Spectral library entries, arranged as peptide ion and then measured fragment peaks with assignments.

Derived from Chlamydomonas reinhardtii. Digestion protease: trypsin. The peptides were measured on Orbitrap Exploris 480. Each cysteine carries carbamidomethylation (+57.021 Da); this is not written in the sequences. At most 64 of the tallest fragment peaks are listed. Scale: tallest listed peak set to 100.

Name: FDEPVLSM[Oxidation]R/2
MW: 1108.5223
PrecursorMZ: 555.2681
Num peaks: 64
169.134 28
174.034 29
175.120 43 y1
183.114 10
185.165 47
197.129 25
200.140 75
204.135 10
207.113 11
209.093 8
213.160 14
217.097 23
228.135 48
235.108 46 a2
242.151 10
244.166 20
245.078 16
263.103 73 b2
275.115 10
299.172 20
301.188 36
327.702 8 y6-64^2
341.219 28
345.190 12 y3-64
359.699 30 y6^2
391.195 8
392.147 8 b3
409.186 30 y3
456.320 8
458.272 22 y4-64
478.279 13
522.272 39 y4
552.317 9
557.342 15 y5-64
572.342 18
593.306 9
621.341 22 y5
651.387 13
654.394 100 y6-64
671.409 17
678.360 9
680.337 39
718.393 81 y6
727.893 42
731.883 10
743.409 9
751.459 11
770.478 12
774.391 10
775.399 17
777.427 13
783.435 20 y7-64
791.374 10
808.395 26
847.434 15 y7
863.537 12
864.538 17
882.548 8
883.565 13
886.492 11
898.466 12 y8-64
921.483 12
962.467 10 y8
1211.628 9
Conf.: 0.99

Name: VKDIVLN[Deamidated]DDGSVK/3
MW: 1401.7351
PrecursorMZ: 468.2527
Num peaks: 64
147.113 18 y1
173.093 16
173.129 5
175.119 13
183.150 4
185.057 4
185.166 6 IV-28 internal
186.088 5
197.130 4
201.124 11 DI-28 internal
213.160 4 IV internal
214.648 4
226.120 5
228.172 9 b2
229.118 11 DI internal
231.062 4 N[Deamidated]D internal
233.080 9
240.135 4
241.671 21
244.130 14 y5-18^2
246.182 5 y2
249.111 4
251.151 4
256.166 5
264.182 11
268.167 4
272.125 4
296.162 12
324.230 4
325.187 3 b3-18
328.188 9 DIV internal
343.198 19 b3
367.198 4
371.194 6
375.116 4 DDGS internal
385.208 23
390.236 25 y4
397.246 13
428.288 10 a4
438.272 4 b4-18
442.267 7
456.282 29 b4
456.319 3
472.131 10
484.277 18
486.879 16
490.144 4
505.262 27 y5
513.316 11
527.356 11 a5
541.375 4
555.351 24 b5
569.366 5
571.205 5
620.289 29 y6
641.406 4
652.342 4 y12^2
717.305 11 y7-18
718.298 7
734.338 4
735.317 100 y7
830.393 4 y8-18
848.400 23 y8
913.479 6
Conf.: 0.99

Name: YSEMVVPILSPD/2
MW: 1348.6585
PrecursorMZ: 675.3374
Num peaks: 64
157.098 8
159.092 11
175.120 11
183.150 16
185.092 6
198.124 4
201.123 5
211.145 13
226.119 13
231.098 100 y2
232.112 6
240.134 5
256.145 4
258.145 6
261.100 6
275.114 74
298.177 4 LSP internal
318.130 21 y3
320.136 16
324.228 9 PIL internal
348.122 7 SEM internal
362.135 9 b3-18
380.146 8 b3
393.249 6
411.261 17 PILS internal
414.142 5
429.181 4
431.168 9
447.191 8 SEMV internal
479.215 4
511.185 8 b4
536.874 5
541.784 4
546.208 8
565.231 5
573.242 6
574.236 4
582.258 9 a5
592.246 5 b5-18
610.255 10 b5
626.919 4
637.293 6
637.788 8
641.352 15 y6
646.297 6
663.945 6
669.615 6
669.946 6
709.326 4 b6
724.791 5
788.341 6
788.835 8
797.350 10
804.307 6
804.806 12
818.810 11
844.356 6
852.370 5
861.357 7
939.870 6
948.890 4
1012.472 10
1066.542 4
1125.564 10
Conf.: 0.99